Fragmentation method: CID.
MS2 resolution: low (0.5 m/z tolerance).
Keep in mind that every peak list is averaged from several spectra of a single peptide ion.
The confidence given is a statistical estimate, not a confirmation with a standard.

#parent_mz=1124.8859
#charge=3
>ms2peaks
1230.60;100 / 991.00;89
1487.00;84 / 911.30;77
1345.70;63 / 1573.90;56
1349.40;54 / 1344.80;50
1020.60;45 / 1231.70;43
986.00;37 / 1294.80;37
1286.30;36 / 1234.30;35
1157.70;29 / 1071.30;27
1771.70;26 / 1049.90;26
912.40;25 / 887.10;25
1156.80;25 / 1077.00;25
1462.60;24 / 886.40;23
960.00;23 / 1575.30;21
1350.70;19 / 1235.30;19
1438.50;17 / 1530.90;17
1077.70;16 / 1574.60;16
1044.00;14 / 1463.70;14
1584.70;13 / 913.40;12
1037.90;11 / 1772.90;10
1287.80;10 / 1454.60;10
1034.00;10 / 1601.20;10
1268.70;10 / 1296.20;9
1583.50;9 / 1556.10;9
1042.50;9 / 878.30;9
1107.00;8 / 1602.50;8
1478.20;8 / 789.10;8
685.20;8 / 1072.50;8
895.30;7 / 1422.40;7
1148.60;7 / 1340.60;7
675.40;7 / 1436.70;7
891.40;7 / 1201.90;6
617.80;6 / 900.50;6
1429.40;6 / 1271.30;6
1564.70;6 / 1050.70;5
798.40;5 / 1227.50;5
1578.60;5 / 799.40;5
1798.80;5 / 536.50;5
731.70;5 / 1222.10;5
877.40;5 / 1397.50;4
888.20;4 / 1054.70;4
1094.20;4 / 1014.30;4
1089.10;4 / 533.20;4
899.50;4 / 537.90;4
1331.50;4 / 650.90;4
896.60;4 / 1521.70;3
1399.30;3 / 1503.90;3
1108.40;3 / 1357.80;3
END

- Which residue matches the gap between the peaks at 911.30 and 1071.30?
  The observed gap, 160.00, agrees with the residue mass of cysteine (C) with carbamidomethylation, 160.03.

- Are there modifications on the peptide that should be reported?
  Yes. Modification entry: carbamidomethylation on C10 and carbamidomethylation on C20.

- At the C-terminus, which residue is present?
  Lysine, i.e. K.

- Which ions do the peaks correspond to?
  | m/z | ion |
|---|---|
| 533.20 | y5 |
| 911.30 | y9 |
| 1071.30 | y10 |
| 1234.30 | y11 |
| 617.80 | y11^2 |
| 1349.40 | y12 |
| 1462.60 | y13 |
| 731.70 | y13^2 |
| 1771.70 | y16 |
| 886.40 | y16^2 |
| 960.00 | y17^2 |
| 1077.00 | y19^2 |
| 1156.80 | y20^2 |
| 1230.60 | y21^2 |
| 1294.80 | y22^2 |
| 1344.80 | y23^2 |
| 1438.50 | y24^2 |
| 1487.00 | y25^2 |
| 1020.60 | y26^3 |
| 1573.90 | y27^2 |
| 1454.60 | b12 |
| 899.50 | b15^2 |
| 1331.50 | y12-H2O |
| 877.40 | y16-H2O^2 |
| 1564.70 | y27-H2O^2 |
| 895.30 | b8-H2O |
| 1583.50 | b13-H2O |
| 912.40 | y9 iso1 |
| 1072.50 | y10 iso1 |
| 1235.30 | y11 iso1 |
| 1463.70 | y13 iso1 |

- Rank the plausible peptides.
  ILSSPWTQFC[+57.0215]SFFPVLIDYC[+57.0215]PGSHTTLAK - 99%

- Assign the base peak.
  The ion observed at m/z 1230.60 is y21^2. It represents the last 21 residues (FCSFFPVLIDYCPGSHTTLAK), charge 2+.

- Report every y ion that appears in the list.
  y5, y9, y10, y11, y12, y13, y16, y17, y19, y20, y21, y22, y23, y24, y25, y26 and y27.

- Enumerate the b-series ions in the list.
  b12 and b15.